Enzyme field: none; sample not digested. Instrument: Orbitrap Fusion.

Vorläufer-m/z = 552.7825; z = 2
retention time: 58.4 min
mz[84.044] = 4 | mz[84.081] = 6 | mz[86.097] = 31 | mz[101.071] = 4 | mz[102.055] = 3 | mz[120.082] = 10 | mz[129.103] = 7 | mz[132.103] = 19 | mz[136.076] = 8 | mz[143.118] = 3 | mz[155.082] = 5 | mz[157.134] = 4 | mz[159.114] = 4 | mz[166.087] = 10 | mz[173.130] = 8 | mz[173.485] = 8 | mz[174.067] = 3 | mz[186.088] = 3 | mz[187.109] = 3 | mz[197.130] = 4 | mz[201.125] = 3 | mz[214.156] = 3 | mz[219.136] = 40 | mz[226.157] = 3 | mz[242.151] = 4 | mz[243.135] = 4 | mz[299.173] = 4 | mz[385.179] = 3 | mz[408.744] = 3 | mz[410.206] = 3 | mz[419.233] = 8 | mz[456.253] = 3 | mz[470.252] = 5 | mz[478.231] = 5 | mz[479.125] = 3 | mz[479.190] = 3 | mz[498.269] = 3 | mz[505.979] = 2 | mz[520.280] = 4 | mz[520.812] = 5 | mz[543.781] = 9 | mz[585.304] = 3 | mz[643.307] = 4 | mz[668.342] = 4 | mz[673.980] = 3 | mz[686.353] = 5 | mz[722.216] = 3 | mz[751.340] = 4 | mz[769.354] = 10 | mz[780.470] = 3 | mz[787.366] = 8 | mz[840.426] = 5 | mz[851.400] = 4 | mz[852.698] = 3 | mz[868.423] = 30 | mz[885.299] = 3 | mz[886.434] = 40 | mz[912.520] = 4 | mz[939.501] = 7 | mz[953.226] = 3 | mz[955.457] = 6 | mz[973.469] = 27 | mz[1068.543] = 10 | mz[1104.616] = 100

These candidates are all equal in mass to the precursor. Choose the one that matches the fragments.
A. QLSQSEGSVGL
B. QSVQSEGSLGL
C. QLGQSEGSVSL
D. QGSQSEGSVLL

C: QLGQSEGSVSL. Looking at matched b and y ions, we get 3 for A, 2 for B, 8 for C and 3 for D.

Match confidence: high
Matched peaks: 132.103 (y1), 219.136 (y2), 242.151 (b2), 299.173 (b3), 643.307 (b6), 787.366 (b8), 886.434 (b9), 973.469 (b10), 201.125 (y2-H2O), 410.206 (b4-NH3), 769.354 (b8-H2O), 868.423 (b9-H2O), 955.457 (b10-H2O), 101.071 (a1), 214.156 (a2), 543.781 (p-H2O^2), 159.114 (internal SV-CO), 186.088 (internal GQ), 187.109 (internal SV), 84.044 (imm. E-H2O), 86.097 (imm. L/I), 102.055 (imm. E)